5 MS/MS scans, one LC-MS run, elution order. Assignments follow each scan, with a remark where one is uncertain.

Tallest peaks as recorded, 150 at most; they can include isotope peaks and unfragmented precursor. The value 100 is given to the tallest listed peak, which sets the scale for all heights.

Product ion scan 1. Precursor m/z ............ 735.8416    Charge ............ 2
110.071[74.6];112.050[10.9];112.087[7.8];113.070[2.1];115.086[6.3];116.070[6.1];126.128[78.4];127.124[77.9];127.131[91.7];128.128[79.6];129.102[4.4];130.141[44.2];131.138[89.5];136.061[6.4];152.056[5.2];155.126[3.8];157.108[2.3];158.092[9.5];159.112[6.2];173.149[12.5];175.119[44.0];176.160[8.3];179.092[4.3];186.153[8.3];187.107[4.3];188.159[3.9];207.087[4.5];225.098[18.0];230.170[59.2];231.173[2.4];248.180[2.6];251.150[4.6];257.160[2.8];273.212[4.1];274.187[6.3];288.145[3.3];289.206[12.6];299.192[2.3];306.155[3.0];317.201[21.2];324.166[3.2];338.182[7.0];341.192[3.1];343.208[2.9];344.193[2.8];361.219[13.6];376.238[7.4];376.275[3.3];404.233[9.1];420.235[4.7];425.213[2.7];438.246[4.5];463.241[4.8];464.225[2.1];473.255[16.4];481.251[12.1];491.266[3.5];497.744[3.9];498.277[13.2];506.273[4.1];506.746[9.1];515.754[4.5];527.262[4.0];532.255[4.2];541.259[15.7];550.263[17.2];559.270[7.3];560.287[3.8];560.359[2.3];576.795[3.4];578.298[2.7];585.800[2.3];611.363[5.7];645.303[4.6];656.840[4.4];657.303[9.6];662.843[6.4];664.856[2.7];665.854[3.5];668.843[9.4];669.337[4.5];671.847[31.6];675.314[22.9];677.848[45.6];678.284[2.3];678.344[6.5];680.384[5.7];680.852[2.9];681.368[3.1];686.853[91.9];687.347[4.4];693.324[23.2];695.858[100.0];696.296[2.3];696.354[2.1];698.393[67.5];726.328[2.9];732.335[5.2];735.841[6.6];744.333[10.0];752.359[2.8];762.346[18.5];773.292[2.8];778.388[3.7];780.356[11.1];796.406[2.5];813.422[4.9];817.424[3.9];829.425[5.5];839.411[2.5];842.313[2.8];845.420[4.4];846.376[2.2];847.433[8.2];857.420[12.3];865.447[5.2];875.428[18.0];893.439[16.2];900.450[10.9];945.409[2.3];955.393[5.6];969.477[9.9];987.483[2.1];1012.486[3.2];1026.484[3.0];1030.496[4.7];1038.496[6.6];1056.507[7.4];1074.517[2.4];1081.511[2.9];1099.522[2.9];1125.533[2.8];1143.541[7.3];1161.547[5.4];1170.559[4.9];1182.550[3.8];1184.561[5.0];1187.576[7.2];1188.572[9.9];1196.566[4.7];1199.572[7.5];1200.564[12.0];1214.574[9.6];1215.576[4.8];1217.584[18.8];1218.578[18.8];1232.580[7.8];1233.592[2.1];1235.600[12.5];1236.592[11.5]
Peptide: [TMT6plex]-SSS[Phospho]SDSIHSVR 70%; alternatively [TMT6plex]-SSSS[Phospho]DSIHSVR 30%
Species: Homo sapiens; Measured neutral mass: 1469.669 Da
Assignments, taking the likeliest candidate:
| m/z | ion |
|---|---|
| 110.071 | immonium H |
| 112.087 | immonium R-NH3 |
| 126.128 | tag reporter |
| 127.124 | tag reporter |
| 127.131 | tag reporter |
| 128.128 | tag reporter |
| 130.141 | tag reporter |
| 131.138 | tag reporter |
| 157.108 | y1-H2O |
| 158.092 | y1-NH3 |
| 159.112 | int. SV-CO |
| 175.119 | y1 |
| 187.107 | int. SV |
| 207.087 | int. HS-H2O |
| 225.098 | int. HS |
| 230.170 | whole tag |
| 231.173 | whole tag+i |
| 251.150 | int. IH |
| 257.160 | y2-NH3 |
| 274.187 | y2 |
| 289.206 | a1 |
| 306.155 | int. HSV-H2O |
| 317.201 | b1 |
| 324.166 | int. HSV |
| 338.182 | int. SIH |
| 343.208 | y3-H2O |
| 344.193 | y3-NH3 |
| 361.219 | y3 |
| 376.238 | a2 |
| 404.233 | b2 |
| 425.213 | int. SIHS |
| 473.255 | b3-H3PO4 |
| 481.251 | y4-NH3 |
| 498.277 | y4 |
| 506.746 | b8-H3PO4²⁺ |
| 550.263 | b9-H3PO4²⁺ |
| 560.287 | b4-H3PO4 |
| 611.363 | y5 |
| 675.314 | b5-H3PO4 |
| 680.384 | y6-H2O |
| 681.368 | y6-NH3 |
| 686.853 | p-H3PO4²⁺ |
| 698.393 | y6 |
| 735.841 | p²⁺ |
| 762.346 | b6-H3PO4 |
| 773.292 | b5 |
| 813.422 | y7 |
| 842.313 | b6-H2O |
| 875.428 | b7-H3PO4 |
| 900.450 | y8 |
| 955.393 | b7-H2O |
| 969.477 | y9-H3PO4 |
| 1012.486 | b8-H3PO4 |
| 1056.507 | y10-H3PO4 |
| 1099.522 | b9-H3PO4 |

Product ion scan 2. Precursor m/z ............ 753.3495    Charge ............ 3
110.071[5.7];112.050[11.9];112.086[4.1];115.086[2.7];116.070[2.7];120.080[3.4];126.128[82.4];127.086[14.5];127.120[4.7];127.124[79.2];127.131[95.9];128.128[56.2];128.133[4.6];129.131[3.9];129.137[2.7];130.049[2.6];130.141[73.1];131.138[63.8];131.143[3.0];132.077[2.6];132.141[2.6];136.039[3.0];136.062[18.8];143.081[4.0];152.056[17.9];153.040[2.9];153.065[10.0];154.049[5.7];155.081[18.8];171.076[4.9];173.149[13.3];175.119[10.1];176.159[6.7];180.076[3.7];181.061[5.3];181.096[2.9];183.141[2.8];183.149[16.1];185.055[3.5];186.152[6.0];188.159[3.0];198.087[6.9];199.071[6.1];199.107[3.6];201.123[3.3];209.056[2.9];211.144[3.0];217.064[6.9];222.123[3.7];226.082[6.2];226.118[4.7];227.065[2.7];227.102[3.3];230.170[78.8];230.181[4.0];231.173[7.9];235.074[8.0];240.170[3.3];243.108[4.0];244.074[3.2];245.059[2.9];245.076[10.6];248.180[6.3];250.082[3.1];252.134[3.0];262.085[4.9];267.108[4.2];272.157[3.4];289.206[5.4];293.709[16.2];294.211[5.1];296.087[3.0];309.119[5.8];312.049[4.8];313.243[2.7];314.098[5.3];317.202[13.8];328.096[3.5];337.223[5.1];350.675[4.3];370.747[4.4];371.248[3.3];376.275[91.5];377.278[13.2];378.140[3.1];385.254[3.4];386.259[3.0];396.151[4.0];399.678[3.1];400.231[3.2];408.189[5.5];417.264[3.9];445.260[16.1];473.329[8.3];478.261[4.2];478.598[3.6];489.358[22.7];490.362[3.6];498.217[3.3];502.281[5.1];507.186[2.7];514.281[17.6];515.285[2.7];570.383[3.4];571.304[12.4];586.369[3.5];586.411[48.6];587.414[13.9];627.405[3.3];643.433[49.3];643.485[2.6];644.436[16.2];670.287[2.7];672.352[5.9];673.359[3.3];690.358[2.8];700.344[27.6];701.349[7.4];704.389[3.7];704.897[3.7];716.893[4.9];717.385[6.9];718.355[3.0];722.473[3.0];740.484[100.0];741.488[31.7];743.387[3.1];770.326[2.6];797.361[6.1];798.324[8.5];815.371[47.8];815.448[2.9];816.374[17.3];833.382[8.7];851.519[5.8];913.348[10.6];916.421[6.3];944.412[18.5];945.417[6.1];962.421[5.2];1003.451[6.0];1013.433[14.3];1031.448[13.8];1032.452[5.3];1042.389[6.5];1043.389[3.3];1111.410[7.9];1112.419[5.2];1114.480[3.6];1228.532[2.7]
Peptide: [TMT6plex]-SQS[Phospho]GEDESM[Oxidation]NQPGPIK[TMT6plex] 99%
Mass error: -3.2 ppm; Species: Homo sapiens; Measured neutral mass: 2257.027 Da; Order not fixed by the main ion series: S3-E5, S8-Q11
Assignments:
| m/z | ion |
|---|---|
| 126.128 | tag reporter |
| 127.086 | int. PG-CO |
| 127.120 | tag reporter |
| 127.124 | tag reporter |
| 127.131 | tag reporter |
| 128.128 | tag reporter |
| 128.133 | tag reporter |
| 129.131 | tag reporter |
| 129.137 | tag reporter |
| 130.141 | tag reporter |
| 131.138 | tag reporter |
| 131.143 | tag reporter |
| 132.141 | tag reporter+i |
| 155.081 | int. PG |
| 183.149 | int. PI-CO |
| 211.144 | int. PI |
| 217.064 | int. SM[Oxidation]-H2O |
| 226.118 | int. QP |
| 227.065 | int. ED-H2O |
| 230.170 | whole tag |
| 231.173 | whole tag+i |
| 235.074 | int. SM[Oxidation] |
| 243.108 | int. NQ |
| 245.076 | int. ED |
| 252.134 | int. PGP |
| 262.085 | int. M[Oxidation]N |
| 289.206 | a1 |
| 293.709 | y3²⁺ |
| 294.211 | y3²⁺+i |
| 317.202 | b1 |
| 370.747 | y5²⁺ |
| 371.248 | y5²⁺+i |
| 376.275 | y1 |
| 377.278 | y1+i |
| 417.264 | a2 |
| 445.260 | b2 |
| 489.358 | y2 |
| 490.362 | y2+i |
| 514.281 | b3-H3PO4 |
| 515.285 | b3-H3PO4+i |
| 571.304 | b4-H3PO4 |
| 586.411 | y3 |
| 587.414 | y3+i |
| 643.433 | y4 |
| 644.436 | y4+i |
| 700.344 | b5-H3PO4 |
| 701.349 | b5-H3PO4+i |
| 740.484 | y5 |
| 741.488 | y5+i |
| 770.326 | a5 |
| 798.324 | b5 |
| 815.371 | b6-H3PO4 |
| 816.374 | b6-H3PO4+i |
| 851.519 | y6-NH3 |
| 913.348 | b6 |
| 944.412 | b7-H3PO4 |
| 945.417 | b7-H3PO4+i |
| 962.421 | y15-H2O²⁺ |
| 1031.448 | b8-H3PO4 |
| 1032.452 | b8-H3PO4+i |
| 1042.389 | b7 |
| 1043.389 | b7+i |
| 1111.410 | b8-H2O |
| 1112.419 | b8-H2O+i |

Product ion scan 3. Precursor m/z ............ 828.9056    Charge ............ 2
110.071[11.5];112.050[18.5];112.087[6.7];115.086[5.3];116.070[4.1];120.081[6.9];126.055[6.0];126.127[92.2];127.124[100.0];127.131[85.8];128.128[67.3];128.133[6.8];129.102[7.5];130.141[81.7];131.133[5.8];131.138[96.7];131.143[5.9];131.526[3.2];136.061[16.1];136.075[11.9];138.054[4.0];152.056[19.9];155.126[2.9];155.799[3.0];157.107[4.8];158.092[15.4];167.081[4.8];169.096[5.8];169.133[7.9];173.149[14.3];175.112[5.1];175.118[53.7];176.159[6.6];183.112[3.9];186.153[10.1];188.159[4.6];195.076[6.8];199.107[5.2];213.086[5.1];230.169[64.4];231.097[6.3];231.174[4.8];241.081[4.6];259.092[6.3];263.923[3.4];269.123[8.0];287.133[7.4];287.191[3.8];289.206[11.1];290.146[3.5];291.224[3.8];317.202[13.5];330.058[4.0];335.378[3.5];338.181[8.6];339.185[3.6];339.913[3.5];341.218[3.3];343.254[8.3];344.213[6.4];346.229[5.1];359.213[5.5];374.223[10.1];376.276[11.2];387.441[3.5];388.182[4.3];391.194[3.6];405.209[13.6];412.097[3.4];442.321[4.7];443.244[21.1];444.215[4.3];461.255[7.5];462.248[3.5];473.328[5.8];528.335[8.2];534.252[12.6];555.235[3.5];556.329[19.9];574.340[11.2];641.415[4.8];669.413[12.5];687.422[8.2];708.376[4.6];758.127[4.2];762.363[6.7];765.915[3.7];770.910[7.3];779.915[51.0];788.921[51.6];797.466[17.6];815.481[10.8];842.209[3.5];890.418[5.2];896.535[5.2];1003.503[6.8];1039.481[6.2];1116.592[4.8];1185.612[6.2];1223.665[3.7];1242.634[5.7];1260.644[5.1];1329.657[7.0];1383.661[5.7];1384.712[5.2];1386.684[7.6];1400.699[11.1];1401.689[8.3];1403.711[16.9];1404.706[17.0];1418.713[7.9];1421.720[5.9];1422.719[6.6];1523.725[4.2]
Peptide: [TMT6plex]-SGS[Phospho]LLQVEETER 99%
Mass error: -0.2 ppm; Species: Homo sapiens; Measured neutral mass: 1655.797 Da; Order not fixed by the main ion series: V7-E8, T10-E11
Assignments:
| m/z | ion |
|---|---|
| 112.087 | immonium R-NH3 |
| 126.127 | tag reporter |
| 127.124 | tag reporter |
| 127.131 | tag reporter |
| 128.128 | tag reporter |
| 128.133 | tag reporter |
| 130.141 | tag reporter |
| 131.133 | tag reporter |
| 131.138 | tag reporter |
| 131.143 | tag reporter |
| 157.107 | y1-H2O |
| 158.092 | y1-NH3 |
| 175.118 | y1 |
| 230.169 | whole tag |
| 231.174 | whole tag+i |
| 287.133 | y2-NH3 |
| 289.206 | a1 |
| 317.202 | b1 |
| 341.218 | int. LQV |
| 346.229 | a2 |
| 374.223 | b2 |
| 388.182 | y3-NH3 |
| 405.209 | y3 |
| 443.244 | b3-H3PO4 |
| 534.252 | y4 |
| 556.329 | b4-H3PO4 |
| 669.413 | b5-H3PO4 |
| 762.363 | y6 |
| 779.915 | p-H3PO4²⁺ |
| 797.466 | b6-H3PO4 |
| 890.418 | y7 |
| 896.535 | b7-H3PO4 |
| 1003.503 | y8 |
| 1116.592 | y9 |
| 1185.612 | y10-H3PO4 |
| 1242.634 | y11-H3PO4 |
| 1384.712 | b11-H3PO4 |

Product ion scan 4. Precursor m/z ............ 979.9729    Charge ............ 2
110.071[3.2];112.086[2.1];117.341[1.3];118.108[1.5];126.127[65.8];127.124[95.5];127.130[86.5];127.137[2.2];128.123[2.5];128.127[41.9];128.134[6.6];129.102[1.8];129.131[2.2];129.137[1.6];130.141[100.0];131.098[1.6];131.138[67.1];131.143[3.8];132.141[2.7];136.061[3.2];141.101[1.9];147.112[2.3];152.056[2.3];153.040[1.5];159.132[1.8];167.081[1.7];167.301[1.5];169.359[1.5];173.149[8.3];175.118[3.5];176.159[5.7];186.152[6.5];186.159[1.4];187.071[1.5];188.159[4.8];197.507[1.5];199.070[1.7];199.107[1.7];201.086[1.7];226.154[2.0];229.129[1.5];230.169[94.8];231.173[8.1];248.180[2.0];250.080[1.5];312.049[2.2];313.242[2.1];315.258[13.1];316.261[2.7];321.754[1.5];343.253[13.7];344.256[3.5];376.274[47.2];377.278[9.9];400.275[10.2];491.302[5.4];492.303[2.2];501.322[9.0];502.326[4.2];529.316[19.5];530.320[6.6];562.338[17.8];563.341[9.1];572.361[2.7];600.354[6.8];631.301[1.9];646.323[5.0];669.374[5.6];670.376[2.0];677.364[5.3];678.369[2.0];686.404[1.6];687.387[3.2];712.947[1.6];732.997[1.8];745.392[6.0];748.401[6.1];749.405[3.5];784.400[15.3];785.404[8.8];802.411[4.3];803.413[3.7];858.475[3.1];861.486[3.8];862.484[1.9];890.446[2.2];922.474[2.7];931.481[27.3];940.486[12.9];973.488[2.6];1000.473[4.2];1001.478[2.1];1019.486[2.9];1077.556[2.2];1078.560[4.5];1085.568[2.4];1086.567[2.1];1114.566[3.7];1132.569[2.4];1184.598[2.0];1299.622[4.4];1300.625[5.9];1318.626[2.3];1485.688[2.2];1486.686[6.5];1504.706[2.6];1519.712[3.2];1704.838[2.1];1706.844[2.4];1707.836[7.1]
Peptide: [TMT6plex]-LGEASDS[Phospho]ELADADK[TMT6plex] 90%; alternatively [TMT6plex]-LGEAS[Phospho]DSELADADK[TMT6plex] 10%
Mass error: +1.3 ppm; Species: Homo sapiens; Measured neutral mass: 1957.931 Da; Order not fixed by the main ion series: S7-E8
Assignments, taking the likeliest candidate:
| m/z | ion |
|---|---|
| 126.127 | tag reporter |
| 127.124 | tag reporter |
| 127.130 | tag reporter |
| 127.137 | tag reporter |
| 128.123 | tag reporter |
| 128.127 | tag reporter |
| 128.134 | tag reporter |
| 129.131 | tag reporter |
| 129.137 | tag reporter |
| 130.141 | tag reporter |
| 131.138 | tag reporter |
| 131.143 | tag reporter |
| 132.141 | tag reporter+i |
| 187.071 | int. GE |
| 201.086 | int. EA |
| 230.169 | whole tag |
| 231.173 | whole tag+i |
| 315.258 | a1 |
| 316.261 | a1+i |
| 343.253 | b1 |
| 344.256 | b1+i |
| 376.274 | y1 |
| 377.278 | y1+i |
| 400.275 | b2 |
| 491.302 | y2 |
| 492.303 | y2+i |
| 501.322 | a3 |
| 502.326 | a3+i |
| 529.316 | b3 |
| 530.320 | b3+i |
| 562.338 | y3 |
| 563.341 | y3+i |
| 572.361 | a4 |
| 600.354 | b4 |
| 631.301 | y10-H3PO4²⁺ |
| 669.374 | b5-H2O |
| 670.376 | b5-H2O+i |
| 677.364 | y4 |
| 678.369 | y4+i |
| 687.387 | b5 |
| 748.401 | y5 |
| 749.405 | y5+i |
| 784.400 | b6-H2O |
| 785.404 | b6-H2O+i |
| 802.411 | b6 |
| 803.413 | b6+i |
| 861.486 | y6 |
| 862.484 | y6+i |
| 1000.473 | b8-H3PO4 |
| 1001.478 | b8-H3PO4+i |
| 1184.598 | b10-H3PO4 |
| 1299.622 | b11-H3PO4 |
| 1300.625 | b11-H3PO4+i |
| 1485.688 | b13-H3PO4 |

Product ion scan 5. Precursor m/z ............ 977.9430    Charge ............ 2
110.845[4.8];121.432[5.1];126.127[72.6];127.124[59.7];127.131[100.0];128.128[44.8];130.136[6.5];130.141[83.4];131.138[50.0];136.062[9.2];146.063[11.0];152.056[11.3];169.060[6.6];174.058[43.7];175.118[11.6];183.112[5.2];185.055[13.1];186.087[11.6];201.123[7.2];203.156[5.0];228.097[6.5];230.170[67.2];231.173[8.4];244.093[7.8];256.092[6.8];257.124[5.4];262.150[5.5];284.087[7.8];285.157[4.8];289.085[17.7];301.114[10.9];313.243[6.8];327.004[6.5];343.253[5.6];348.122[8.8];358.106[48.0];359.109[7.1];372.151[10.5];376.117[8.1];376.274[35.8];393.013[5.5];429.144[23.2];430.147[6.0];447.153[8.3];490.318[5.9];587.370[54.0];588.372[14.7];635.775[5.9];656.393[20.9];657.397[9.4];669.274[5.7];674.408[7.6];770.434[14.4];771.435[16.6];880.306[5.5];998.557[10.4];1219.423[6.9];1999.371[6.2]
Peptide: [Acetyl]-MDSAGQDINLNS[Phospho]PNK[TMT6plex] 99%
Mass error: +0.4 ppm; Species: Homo sapiens; Measured neutral mass: 1953.871 Da; Order not fixed by the main ion series: G5-S12
Assignments:
| m/z | ion |
|---|---|
| 126.127 | tag reporter |
| 127.124 | tag reporter |
| 127.131 | tag reporter |
| 128.128 | tag reporter |
| 130.136 | tag reporter |
| 130.141 | tag reporter |
| 131.138 | tag reporter |
| 146.063 | a1 |
| 174.058 | b1 |
| 186.087 | int. GQ |
| 230.170 | whole tag |
| 231.173 | whole tag+i |
| 244.093 | int. QD |
| 257.124 | int. AGQ |
| 289.085 | b2 |
| 301.114 | int. GQD |
| 348.122 | a3 |
| 358.106 | b3-H2O |
| 359.109 | b3-H2O+i |
| 372.151 | int. AGQD |
| 376.117 | b3 |
| 376.274 | y1 |
| 429.144 | b4-H2O |
| 430.147 | b4-H2O+i |
| 447.153 | b4 |
| 490.318 | y2 |
| 587.370 | y3 |
| 588.372 | y3+i |
| 656.393 | y4-H3PO4 |
| 657.397 | y4-H3PO4+i |
| 770.434 | y5-H3PO4 |

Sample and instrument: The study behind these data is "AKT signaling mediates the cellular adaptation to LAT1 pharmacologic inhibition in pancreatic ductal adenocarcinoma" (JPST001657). In terms of species, the sample is from Homo sapiens. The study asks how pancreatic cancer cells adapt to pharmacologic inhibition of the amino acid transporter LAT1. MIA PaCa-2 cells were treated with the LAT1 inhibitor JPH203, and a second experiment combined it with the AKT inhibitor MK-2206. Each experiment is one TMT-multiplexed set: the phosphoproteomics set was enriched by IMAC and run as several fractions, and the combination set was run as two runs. Protein digestion was performed with trypsin. The mass spectrometer was Q Exactive.